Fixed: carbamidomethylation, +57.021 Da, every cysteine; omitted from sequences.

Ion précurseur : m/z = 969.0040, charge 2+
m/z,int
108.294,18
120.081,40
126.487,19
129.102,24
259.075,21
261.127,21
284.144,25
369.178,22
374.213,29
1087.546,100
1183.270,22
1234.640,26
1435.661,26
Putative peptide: M[Oxidation]LLELSFPEVMGLATNR
Confidence in the match: 0.90
Competing matches: none in contention
Modifications: oxidation on M1 | Chemical formula: C85H141N21O26S2 | Error: +7.0 ppm | Explained intensity: 55% | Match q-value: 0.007 | Protein: Unconventional myosin-VIIb (MYO7B, Q6PIF6) | Residues whose order the peaks leave open: M1-L2, E4-S6, P8-R17
Fragment annotation:
* 1087.546 = y10
* 1234.640 = y11
* 261.127 = b2
* 374.213 = b3
* 120.081 = imm. F

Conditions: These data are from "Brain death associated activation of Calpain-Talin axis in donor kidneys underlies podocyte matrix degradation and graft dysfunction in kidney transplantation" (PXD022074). In terms of species, the sample is from Homo sapiens. Recorded for this sample: run type: fraction series; material: kidney cortex biopsy, pooled; fraction: gel slice 05. The digestion used trypsin. These spectra were measured on Q Exactive HF.